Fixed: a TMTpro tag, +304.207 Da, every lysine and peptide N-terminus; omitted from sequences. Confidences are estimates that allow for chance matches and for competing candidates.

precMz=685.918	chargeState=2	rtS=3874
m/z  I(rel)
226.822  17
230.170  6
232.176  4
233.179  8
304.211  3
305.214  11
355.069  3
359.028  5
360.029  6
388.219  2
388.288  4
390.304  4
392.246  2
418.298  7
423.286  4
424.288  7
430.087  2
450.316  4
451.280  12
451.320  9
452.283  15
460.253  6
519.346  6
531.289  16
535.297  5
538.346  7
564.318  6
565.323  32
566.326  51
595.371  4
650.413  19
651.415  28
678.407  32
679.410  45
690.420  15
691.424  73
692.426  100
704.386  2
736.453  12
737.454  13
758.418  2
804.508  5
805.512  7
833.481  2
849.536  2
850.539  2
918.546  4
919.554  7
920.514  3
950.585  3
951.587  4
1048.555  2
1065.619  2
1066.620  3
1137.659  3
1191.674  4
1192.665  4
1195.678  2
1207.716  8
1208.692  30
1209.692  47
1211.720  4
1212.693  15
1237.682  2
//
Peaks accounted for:
| m/z | ion |
|---|---|
| 451.320 | y1 |
| 595.371 | y3 |
| 692.426 | y4 |
| 805.512 | y5 |
| 919.554 | y6 |
| 452.283 | b1 |
| 566.326 | b2 |
| 679.410 | b3 |
| 833.481 | b5 |
| 920.514 | b6 |
| 424.288 | a1 |
| 651.415 | a3 |
| 305.214 | intact tag |
Sequences that fit:
- FNIPGSK, probability 99%
Modifications: only the fixed ones | Molecular formula: C51[13C]14H105N11[15N]4O16 | Share of listed intensity explained: 37% | Bond coverage: 6 of 6 | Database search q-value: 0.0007 | Precursor neutral mass: 1369.821 Da | Residues whose order the peaks leave open: none

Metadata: Enzyme: trypsin. Which instrument? Orbitrap Fusion Lumos.